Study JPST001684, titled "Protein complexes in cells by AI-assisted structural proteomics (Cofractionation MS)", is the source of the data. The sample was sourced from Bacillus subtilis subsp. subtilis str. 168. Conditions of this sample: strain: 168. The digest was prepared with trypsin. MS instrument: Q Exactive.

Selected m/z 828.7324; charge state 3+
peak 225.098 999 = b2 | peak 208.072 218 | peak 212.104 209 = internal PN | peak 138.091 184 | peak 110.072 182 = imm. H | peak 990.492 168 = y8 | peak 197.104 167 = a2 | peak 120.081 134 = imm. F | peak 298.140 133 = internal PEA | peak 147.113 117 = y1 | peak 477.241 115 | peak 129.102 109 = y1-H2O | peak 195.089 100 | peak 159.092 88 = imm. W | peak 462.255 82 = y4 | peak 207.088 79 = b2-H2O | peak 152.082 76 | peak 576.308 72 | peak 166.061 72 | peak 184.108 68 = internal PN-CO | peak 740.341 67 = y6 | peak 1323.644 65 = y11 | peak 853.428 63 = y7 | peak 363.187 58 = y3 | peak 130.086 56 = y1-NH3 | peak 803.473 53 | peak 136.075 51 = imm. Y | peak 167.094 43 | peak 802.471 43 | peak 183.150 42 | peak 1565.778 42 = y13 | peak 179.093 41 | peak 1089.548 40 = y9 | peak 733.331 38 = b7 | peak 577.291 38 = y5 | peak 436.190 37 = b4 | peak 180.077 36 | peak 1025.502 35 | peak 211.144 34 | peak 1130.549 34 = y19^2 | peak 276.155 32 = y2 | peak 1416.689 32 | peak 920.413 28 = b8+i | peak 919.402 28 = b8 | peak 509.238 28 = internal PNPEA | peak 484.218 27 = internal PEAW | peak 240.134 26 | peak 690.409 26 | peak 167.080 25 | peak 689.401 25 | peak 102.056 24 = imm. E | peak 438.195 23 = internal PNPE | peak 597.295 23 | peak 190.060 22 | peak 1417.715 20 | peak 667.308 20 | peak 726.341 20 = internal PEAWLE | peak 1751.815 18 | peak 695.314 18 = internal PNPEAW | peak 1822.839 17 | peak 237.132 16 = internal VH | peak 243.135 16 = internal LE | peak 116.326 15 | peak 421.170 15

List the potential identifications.
1. SHPNPEAWLESFVHLYDVSEK - 99%

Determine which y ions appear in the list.
y1, y2, y3, y4, y5, y6, y7, y8, y9, y11, y13 and y19.

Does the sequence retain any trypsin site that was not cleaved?
No site was missed.

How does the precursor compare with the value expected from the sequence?
By calculation the m/z is 828.7325, which means an error of -0.1 ppm.